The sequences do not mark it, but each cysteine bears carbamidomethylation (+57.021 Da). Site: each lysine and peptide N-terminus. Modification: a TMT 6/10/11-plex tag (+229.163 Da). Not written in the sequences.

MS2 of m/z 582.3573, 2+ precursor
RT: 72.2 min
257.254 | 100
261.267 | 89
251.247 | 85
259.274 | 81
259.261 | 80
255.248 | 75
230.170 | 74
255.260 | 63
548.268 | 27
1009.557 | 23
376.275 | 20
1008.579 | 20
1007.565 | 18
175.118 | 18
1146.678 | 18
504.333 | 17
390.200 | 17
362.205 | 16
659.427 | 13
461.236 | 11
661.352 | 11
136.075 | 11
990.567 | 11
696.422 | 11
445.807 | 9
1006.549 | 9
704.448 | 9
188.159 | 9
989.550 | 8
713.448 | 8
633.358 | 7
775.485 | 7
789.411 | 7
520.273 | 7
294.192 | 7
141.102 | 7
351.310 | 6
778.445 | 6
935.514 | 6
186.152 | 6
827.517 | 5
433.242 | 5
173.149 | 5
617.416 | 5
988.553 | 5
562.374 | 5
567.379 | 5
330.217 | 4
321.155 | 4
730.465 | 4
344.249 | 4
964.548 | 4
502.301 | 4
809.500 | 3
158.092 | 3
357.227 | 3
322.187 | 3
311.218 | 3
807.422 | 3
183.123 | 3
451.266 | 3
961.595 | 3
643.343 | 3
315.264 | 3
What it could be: {"RVVEIYR": "moderate, 80%"}
Neutral mass: 1162.700 Da
Fragment annotation: whole tag (230.17), y1 (175.12), Y immonium (136.08), b4-17 (696.42), b4 (713.45), y6 (778.45), b3-17 (567.38), y2-17 (321.16), b5-17 (809.50), y1-17 (158.09), b4^2 (357.23), y3 (451.27)

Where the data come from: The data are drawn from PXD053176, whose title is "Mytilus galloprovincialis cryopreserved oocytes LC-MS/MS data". Sampled organism(s): Mytilus galloprovincialis. Sample conditions: material: oocytes; multiplexed conditions: seawater control, DMSO 1.5 M, ethylene glycol 1.5 M, each cryoprotectant with flash freezing or monitored slow freezing; fraction: 5. Enzymatic digestion was performed using trypsin. Acquired on LTQ Orbitrap Elite.